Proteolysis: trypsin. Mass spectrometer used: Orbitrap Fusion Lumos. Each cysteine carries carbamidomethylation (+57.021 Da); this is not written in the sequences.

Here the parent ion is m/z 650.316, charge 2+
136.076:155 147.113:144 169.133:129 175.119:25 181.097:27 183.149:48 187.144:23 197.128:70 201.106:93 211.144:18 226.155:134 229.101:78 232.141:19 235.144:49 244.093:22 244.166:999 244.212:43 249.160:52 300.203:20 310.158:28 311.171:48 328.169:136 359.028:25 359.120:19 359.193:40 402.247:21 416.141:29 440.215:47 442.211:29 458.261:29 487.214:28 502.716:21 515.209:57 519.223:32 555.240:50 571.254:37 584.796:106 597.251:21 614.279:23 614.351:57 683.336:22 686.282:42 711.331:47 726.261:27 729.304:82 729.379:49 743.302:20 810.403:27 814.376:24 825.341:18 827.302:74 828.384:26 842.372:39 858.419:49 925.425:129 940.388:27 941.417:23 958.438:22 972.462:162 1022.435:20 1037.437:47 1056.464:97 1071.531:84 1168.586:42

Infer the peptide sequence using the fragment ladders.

Since the precursor at m/z 650.316 has charge 2+, its neutral mass is 1298.617 Da.

From the C-terminus, the y series, with water plus one proton (19.018) as its origin:
y1 147.113: +128.095 = K
y2 244.166: +97.053 = P
y3 359.193: +115.027 = D
y4 458.261: +99.068 = V
y(n) 614.351: +156.090 = a gap consistent with R, or G + V
y(n) 729.379: +115.028 = D
y(n) 858.419: +129.040 = E
y(n) 972.462: +114.043 = N
y(n) 1071.531: +99.069 = V
y(n) 1168.586: +97.055 = P
From the end of the y ladder to the whole peptide (MH+): 131.04 = M

b series, read from the N-terminus, beginning at a proton (1.007):
b2 229.101: +228.094 = a gap consistent with D + L/I, or E + V, or M + P, or N + N
b3 328.169: +99.068 = V
b4 442.211: +114.042 = N
b5 571.254: +129.043 = E
b6 686.282: +115.028 = D
b7 743.302: +57.020 = G
b8 842.372: +99.070 = V
b10 1056.464: +214.092 = a gap consistent with D + V
Last b ion to MH+ minus water: 225.15 = a gap consistent with K + P

Peptide: MPVNEDGVVDPK | calculated mass: 1298.618 Da.

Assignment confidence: confident
Annotated peaks:
147.113 y1
169.133 int PV-CO
197.128 int PV
201.106 a2
226.155 y2-H2O
229.101 b2
244.093 int NE
244.166 y2
310.158 b3-H2O
311.171 int PVN
328.169 b3
359.120 int NED
359.193 y3
416.141 int NEDG
440.215 int PVNE
442.211 b4
458.261 y4
555.240 int PVNED
571.254 b5
584.796 y11++
614.351 y6
686.282 b6
729.379 y7
743.302 b7
814.376 a8
825.341 b8-NH3
842.372 b8
858.419 y8
972.462 y9
1056.464 b10
1071.531 y10
1168.586 y11